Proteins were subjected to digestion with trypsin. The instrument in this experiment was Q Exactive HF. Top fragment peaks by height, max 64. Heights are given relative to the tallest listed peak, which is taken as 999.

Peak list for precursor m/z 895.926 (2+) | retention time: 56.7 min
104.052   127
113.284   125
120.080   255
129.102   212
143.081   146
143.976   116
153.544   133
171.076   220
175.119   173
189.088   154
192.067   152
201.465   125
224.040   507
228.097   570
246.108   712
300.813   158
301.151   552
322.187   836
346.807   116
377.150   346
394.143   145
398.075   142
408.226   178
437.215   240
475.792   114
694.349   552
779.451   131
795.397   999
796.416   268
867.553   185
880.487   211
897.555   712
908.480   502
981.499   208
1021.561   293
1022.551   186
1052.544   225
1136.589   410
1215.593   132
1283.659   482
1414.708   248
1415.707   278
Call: TSGMMFDLLTGTQNFK [high, 99%]
Modifications: none | Molecular formula: C78H123N19O25S2 | Intensity explained: 53% | Bond coverage: 10 of 15 | Precursor neutral mass: 1789.837 Da | Residues the ladder does not order: T1-S2, G11-Q13, N14-K16
Identified fragments: 104.05 is immonium M, 120.08 is immonium F, 129.10 is y1-H2O, 171.08 is b2-H2O, 189.09 is b2, 228.10 is b3-H2O, 246.11 is b3, 377.15 is b4, 394.14 is internal MFD, 408.23 is y3, 694.35 is y6, 795.40 is y7, 908.48 is y8, 1021.56 is y9, 1136.59 is y10, 1283.66 is y11, 1414.71 is y12, 1415.71 is y12 13C